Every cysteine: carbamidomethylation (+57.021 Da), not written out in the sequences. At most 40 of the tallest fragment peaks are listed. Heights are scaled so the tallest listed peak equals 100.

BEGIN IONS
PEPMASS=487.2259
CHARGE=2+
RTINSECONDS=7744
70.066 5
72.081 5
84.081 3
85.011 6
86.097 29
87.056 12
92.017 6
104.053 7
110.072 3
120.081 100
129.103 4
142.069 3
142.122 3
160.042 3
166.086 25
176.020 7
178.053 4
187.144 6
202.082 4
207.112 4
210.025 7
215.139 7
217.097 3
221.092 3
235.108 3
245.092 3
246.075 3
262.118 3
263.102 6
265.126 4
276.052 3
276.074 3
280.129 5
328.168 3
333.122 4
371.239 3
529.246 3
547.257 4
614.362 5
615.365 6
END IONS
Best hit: LTMNSFNF, probability 0.95
Modifications: none; Formula: C44H64N10O13S; Calculated mass: 972.4375 Da; Error: -0.3 ppm; Bond coverage: 4 of 7; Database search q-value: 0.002; From protein: Karyopherin alpha 3 (Kap-alpha3, O76522); Taxon: Drosophila melanogaster; Measured neutral mass: 972.437 Da; Stretches of unproven order: L1-T2, M3-S5
Fragment assignments:
imm. L/I: 86.097
imm. N: 87.056
imm. M: 104.053
imm. F: 120.081
y1: 166.086
a2: 187.144
int NS: 202.082
int SF-CO: 207.112
b2: 215.139
int SF-H2O: 217.097
int SF: 235.108
y2-H2O: 262.118
y2-NH3: 263.102
y2: 280.129
b3-H2O: 328.168
int MNS: 333.122
b5-H2O: 529.246
b5: 547.257

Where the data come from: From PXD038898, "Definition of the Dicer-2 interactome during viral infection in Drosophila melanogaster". This sample is of Drosophila melanogaster origin. Whole flies lysed, anti-GFP immunoprecipitation (uMACS), methanol/ammonium acetate precipitation, reduction-alkylation, trypsin digestion; nanoLC C18 reversed-phase, Q Exactive Plus, positive mode DDA, HCD; spectral counting. Sample details: material: whole adult flies; extract: anti-GFP immunoprecipitate. Proteolysis: trypsin.